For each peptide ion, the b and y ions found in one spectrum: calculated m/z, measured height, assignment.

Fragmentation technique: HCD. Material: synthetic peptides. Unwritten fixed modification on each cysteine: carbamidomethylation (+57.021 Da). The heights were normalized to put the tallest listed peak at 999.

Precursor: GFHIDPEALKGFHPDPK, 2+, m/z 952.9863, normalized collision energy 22
244.166=185 <y2>, 342.156=55 <b3>, 455.240=49 <b4>, 456.245=57 <y4>, 570.267=287 <b5>, 725.367=41 <b13 2+>,
831.407=999 <b15 2+>, 850.941=46 <y15 2+>, 1108.579=37 <b10>, 1335.706=203 <y12>, 1449.727=42 <b13>, 1450.733=71 <y13>,
1563.817=35 <y14>, 1661.807=121 <b15>

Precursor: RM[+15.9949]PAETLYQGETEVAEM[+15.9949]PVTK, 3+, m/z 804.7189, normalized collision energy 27
147.113=95 <y1>, 248.160=207 <y2>, 304.144=110 <b2>, 351.666=40 <b6 2+>, 396.202=33 <y7 2+>, 408.208=131 <b7 2+>,
444.282=584 <y4>, 445.736=57 <y8 2+>, 472.234=62 <b4>, 489.739=209 <b8 2+>, 553.769=121 <b9 2+>, 582.279=314 <b10 2+>,
591.317=264 <y5>, 601.276=126 <b5>, 646.801=120 <b11 2+>, 697.324=148 <b12 2+>, 702.324=288 <b6>, 717.843=27 <y13 2+>,
720.360=544 <y6>, 761.846=143 <b13 2+>, 791.397=928 <y7>, 799.374=122 <y14 2+>, 811.380=74 <b14 2+>, 815.408=999 <b7>,
846.898=61 <b15 2+>, 890.465=585 <y8>, 906.440=26 <y16 2+>, 911.420=44 <b16 2+>, 978.471=532 <b8>, 984.938=38 <b17 2+>,
1019.508=344 <y9>, 1106.530=372 <b9>, 1120.555=320 <y10>, 1163.551=131 <b10>, 1249.598=52 <y11>, 1292.594=144 <b11>,
1306.620=298 <y12>, 1434.678=41 <y13>, 1522.684=39 <b13>, 1621.753=27 <b14>

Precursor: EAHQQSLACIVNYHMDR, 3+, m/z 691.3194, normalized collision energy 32
175.119=429 <y1>, 201.087=39 <b2>, 279.626=183 <y4 2+>, 290.146=99 <y2>, 338.146=254 <b3>, 341.151=36 <b6 2+>,
361.158=75 <y5 2+>, 397.693=68 <b7 2+>, 418.179=144 <y6 2+>, 421.186=290 <y3>, 433.212=76 <b8 2+>, 466.204=123 <b4>,
467.714=249 <y7 2+>, 513.227=105 <b9 2+>, 524.256=70 <y8 2+>, 558.245=457 <y4>, 569.769=38 <b10 2+>, 594.263=128 <b5>,
604.271=54 <y9 2+>, 619.303=53 <b11 2+>, 639.790=60 <y10 2+>, 681.295=169 <b6>, 696.332=21 <y11 2+>, 721.309=359 <y5>,
739.848=28 <y12 2+>, 794.379=166 <b7>, 803.877=56 <y13 2+>, 826.386=28 <b14 2+>, 835.352=999 <y6>, 865.416=358 <b8>,
867.906=26 <y14 2+>, 934.420=916 <y7>, 936.436=118 <y15 2+>, 1025.447=334 <b9>, 1047.504=226 <y8>, 1138.531=94 <b10>,
1207.535=150 <y9>, 1237.599=20 <b11>, 1278.572=68 <y10>, 1351.642=19 <b12>, 1478.688=25 <y12>

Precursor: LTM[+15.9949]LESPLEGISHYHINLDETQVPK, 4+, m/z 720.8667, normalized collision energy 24
215.139=569 <b2>, 244.166=459 <y2>, 362.174=390 <b3>, 475.258=182 <b4>, 575.615=65 <b15 3+>, 604.301=179 <b5>,
617.651=113 <y16 3+>, 647.344=55 <y11 2+>, 651.324=149 <b17 3+>, 660.666=61 <y17 3+>, 691.333=109 <b6>, 701.383=79 <y6>,
712.858=115 <b13 2+>, 730.711=437 <y19 3+>, 759.722=965 <y20 3+>, 770.375=70 <b20 3+>, 788.386=93 <b7>, 797.405=459 <y13 2+>,
802.736=584 <y21 3+>, 804.058=57 <b21 3+>, 816.410=246 <y7>, 840.431=819 <y22 3+>, 840.921=352 <y14 2+>, 862.919=133 <b15 2+>,
889.443=999 <y23 3+>, 897.463=142 <y15 2+>, 923.125=158 <y24 3+>, 925.973=440 <y16 2+>, 929.494=94 <y8>, 990.495=287 <y17 2+>,
1043.537=111 <y9>, 1087.534=58 <b10>, 1095.563=187 <y19 2+>, 1139.079=157 <y20 2+>, 1203.600=78 <y21 2+>

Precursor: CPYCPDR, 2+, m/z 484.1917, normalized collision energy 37
175.119=661 <y1>, 258.091=64 <b2>, 274.118=32 <y4 2+>, 290.146=46 <y2>, 355.650=6 <y5 2+>, 387.199=714 <y3>,
404.176=152 <y6 2+>, 421.154=310 <b3>, 547.229=790 <y4>, 581.185=20 <b4>, 710.293=999 <y5>, 793.264=4 <b6>,
807.345=368 <y6>

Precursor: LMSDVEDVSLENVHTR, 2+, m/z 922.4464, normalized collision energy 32
175.119=115 <y1>, 245.132=280 <b2>, 276.167=138 <y2>, 332.164=77 <b3>, 413.226=264 <y3>, 447.191=230 <b4>,
512.294=78 <y4>, 626.337=259 <y5>, 649.820=24 <y11 2+>, 675.302=44 <b6>, 699.355=43 <y12 2+>, 755.379=272 <y6>,
756.868=22 <y13 2+>, 790.329=92 <b7>, 800.384=77 <y14 2+>, 865.904=28 <y15 2+>, 868.464=264 <y7>, 889.397=29 <b8>,
955.496=999 <y8>, 1054.564=380 <y9>, 1169.591=512 <y10>, 1298.634=645 <y11>, 1397.702=141 <y12>, 1512.729=73 <y13>,
1599.761=221 <y14>

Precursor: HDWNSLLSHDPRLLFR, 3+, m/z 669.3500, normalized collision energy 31
175.119=49 <y1>, 253.093=166 <b2>, 401.258=999 <y6 2+>, 439.172=9 <b3>, 548.355=8 <y4>, 553.215=10 <b4>,
570.817=30 <y9 2+>, 727.417=65 <y12 2+>, 784.439=97 <y13 2+>, 801.509=119 <y6>, 866.416=24 <b7>, 877.478=227 <y14 2+>,
934.992=170 <y15 2+>, 953.448=69 <b8>, 1205.533=192 <b10>